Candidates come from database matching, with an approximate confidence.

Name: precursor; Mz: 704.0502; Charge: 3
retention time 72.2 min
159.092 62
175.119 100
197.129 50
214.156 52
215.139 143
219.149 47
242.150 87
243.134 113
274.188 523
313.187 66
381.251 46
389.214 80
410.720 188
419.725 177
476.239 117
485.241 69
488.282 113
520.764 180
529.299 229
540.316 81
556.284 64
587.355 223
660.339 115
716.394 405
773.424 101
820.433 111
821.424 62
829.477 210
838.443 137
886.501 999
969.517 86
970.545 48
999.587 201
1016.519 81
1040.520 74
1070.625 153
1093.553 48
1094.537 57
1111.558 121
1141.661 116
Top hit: QLAINPNSMAALGIEVVDVR (confidence 99%)
PTMs: none; Molecular formula: C91H156N26O29S; Calculated monoisotopic mass: 2109.1252 Da; Error: +1.7 ppm; Matched intensity: 68%; Bonds covered: 15 of 19; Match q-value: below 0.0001; Source protein: Protein HflC (hflC, A0A6L9JP40); Position in protein: 189-208; Organism: Photorhabdus laumondii
Ion assignments:
y8: 886.501
y2: 274.188
y6: 716.394
y5: 587.355
y7: 829.477
y9: 999.587
y10: 1070.625
b8: 838.443
b11: 1111.558
y11: 1141.661
y4: 488.282
b8-H2O: 820.433
y1: 175.119
b2: 242.150
b5: 540.316
y3: 389.214
b10: 1040.520
b3: 313.187
b8-NH3: 821.424
b11-NH3: 1094.537
a2: 214.156
b11-H2O: 1093.553
Likely also present: ELFGWIMPGIDK (2+), giving b2 243.134, y5 529.299, y6 660.339, y7 773.424, y9 1016.519

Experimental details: Organism of origin: Photorhabdus laumondii. The protease here was trypsin. MS/MS acquired on Q Exactive.